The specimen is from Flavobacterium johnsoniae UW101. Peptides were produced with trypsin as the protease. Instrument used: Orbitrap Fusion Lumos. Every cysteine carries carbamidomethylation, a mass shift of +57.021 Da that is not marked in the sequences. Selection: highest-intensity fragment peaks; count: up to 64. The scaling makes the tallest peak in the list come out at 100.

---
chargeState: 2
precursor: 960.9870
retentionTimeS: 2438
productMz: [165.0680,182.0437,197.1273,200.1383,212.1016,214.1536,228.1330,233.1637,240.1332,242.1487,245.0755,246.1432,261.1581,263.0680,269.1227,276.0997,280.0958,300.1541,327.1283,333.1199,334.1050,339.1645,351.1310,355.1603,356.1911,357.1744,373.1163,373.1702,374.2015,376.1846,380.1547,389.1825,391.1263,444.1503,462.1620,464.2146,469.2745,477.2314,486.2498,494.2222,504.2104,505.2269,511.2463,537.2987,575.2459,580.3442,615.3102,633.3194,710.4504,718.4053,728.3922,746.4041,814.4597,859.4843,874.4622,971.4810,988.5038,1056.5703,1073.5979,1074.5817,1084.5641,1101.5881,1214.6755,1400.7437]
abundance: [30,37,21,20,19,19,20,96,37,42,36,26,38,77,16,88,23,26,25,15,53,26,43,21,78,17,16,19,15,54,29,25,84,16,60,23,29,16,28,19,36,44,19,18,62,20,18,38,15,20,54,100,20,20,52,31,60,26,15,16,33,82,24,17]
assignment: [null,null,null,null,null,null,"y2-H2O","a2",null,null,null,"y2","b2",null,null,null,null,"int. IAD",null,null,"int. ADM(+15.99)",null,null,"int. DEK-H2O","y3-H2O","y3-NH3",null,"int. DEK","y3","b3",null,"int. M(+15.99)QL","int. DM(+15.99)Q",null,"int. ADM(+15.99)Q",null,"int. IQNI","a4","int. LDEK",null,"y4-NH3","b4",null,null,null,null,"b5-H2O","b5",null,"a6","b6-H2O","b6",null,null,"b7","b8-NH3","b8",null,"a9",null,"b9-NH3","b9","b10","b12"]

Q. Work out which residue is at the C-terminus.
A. N, that is, asparagine.

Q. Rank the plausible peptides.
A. FLDEKIQNIIADM(+15.99)QLN, probability 99%

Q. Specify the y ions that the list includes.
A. y2 and y3.

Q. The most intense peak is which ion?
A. The peak at m/z 746.4041 belongs to b6, i.e. the first 6 residues (FLDEKI), charge 1+.